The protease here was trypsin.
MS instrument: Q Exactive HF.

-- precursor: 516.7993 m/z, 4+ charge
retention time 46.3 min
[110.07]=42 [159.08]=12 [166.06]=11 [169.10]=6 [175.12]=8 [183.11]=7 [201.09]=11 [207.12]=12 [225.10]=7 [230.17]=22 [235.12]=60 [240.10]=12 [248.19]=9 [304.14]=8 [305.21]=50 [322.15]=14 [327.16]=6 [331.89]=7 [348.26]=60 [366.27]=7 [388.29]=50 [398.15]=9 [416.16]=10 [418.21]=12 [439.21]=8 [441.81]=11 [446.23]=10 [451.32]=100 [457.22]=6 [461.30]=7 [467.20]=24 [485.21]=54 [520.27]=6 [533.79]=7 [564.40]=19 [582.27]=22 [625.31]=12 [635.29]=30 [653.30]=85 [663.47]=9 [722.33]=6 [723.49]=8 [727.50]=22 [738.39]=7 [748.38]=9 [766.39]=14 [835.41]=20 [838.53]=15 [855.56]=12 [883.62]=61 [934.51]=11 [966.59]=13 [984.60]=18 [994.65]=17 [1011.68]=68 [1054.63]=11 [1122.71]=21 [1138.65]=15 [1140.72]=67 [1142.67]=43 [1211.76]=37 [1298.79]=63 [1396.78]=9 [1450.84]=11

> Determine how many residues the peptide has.
Residue count: 13.

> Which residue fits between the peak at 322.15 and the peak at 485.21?
Peak-to-peak difference 163.06; matches tyrosine (Y), residue mass 163.06.

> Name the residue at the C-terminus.
Lysine, written K.

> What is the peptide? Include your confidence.
PHSYPALSAEQK[TMTpro]K[TMTpro] 99%

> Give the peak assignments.
110.07 H immonium | 159.08 internal-SA | 169.10 internal-PA | 201.09 internal-AE | 207.12 a2+ | 225.10 internal-HS | 235.12 b2+ | 304.14 b3-H2O+ | 305.21 whole tag | 322.15 b3+ | 327.16 b6++ | 418.21 b8-H2O++ | 451.32 y1+ | 457.22 a4+ | 467.20 b4-H2O+ | 485.21 b4+ | 582.27 b5+ | 625.31 a6+ | 635.29 b6-H2O+ | 653.30 b6+ | 738.39 a7+ | 748.38 b7-H2O+ | 766.39 b7+ | 835.41 b8-H2O+ | 883.62 y2+ | 994.65 y3-NH3+ | 1011.68 y3+ | 1122.71 y4-H2O+ | 1140.72 y4+ | 1211.76 y5+ | 1298.79 y6+

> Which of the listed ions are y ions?
y1, y2, y3, y4, y5 and y6.

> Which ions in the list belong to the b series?
b2, b3, b4, b5, b6 and b7.

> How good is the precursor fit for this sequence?
m/z calculated: 516.7988. Resulting error: +1.0 ppm.

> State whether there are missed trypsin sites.
No cut occurred after K12, so the count is 1.